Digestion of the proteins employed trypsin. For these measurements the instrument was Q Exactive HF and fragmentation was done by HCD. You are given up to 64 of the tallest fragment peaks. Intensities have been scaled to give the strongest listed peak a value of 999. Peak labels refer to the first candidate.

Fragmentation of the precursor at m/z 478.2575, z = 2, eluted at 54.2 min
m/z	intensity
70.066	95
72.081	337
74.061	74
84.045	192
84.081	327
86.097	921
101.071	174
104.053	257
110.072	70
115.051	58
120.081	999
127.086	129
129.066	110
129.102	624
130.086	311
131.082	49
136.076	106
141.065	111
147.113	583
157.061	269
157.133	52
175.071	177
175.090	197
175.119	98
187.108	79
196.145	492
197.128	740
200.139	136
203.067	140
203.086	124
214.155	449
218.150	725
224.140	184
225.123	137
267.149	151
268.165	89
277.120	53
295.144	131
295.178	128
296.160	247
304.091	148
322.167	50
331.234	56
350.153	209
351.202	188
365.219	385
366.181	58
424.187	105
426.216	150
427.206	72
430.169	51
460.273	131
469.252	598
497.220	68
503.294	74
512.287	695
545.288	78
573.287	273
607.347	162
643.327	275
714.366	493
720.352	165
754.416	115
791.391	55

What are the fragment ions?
[(147.11, "y1"), (218.15, "y2"), (365.22, "y3"), (512.29, "y4"), (643.33, "y5"), (322.17, "y5²⁺"), (714.37, "y6"), (129.10, "y1-H2O"), (130.09, "y1-NH3"), (200.14, "y2-H2O"), (224.14, "b2-H2O"), (225.12, "b2-NH3"), (295.18, "b3-H2O"), (296.16, "b3-NH3"), (426.22, "b4-H2O"), (427.21, "b4-NH3"), (573.29, "b5-H2O"), (720.35, "b6-H2O"), (791.39, "b7-H2O"), (101.07, "a1"), (214.16, "a2"), (469.25, "parent-H2O²⁺"), (175.09, "AM-CO internal"), (203.09, "AM internal"), (267.15, "FF-CO internal"), (295.14, "FF internal"), (350.15, "AMF internal"), (366.18, "FFA internal"), (497.22, "AMFF internal"), (84.05, "Imm-Q-NH3"), (84.08, "Imm-K-NH3"), (86.10, "Imm-L/I"), (104.05, "Imm-M"), (120.08, "Imm-F")]

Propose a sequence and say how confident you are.
QLAMFFAK (0.99)

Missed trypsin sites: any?
None were missed.

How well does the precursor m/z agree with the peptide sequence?
Theory gives m/z 478.2571; the error is then +0.8 ppm.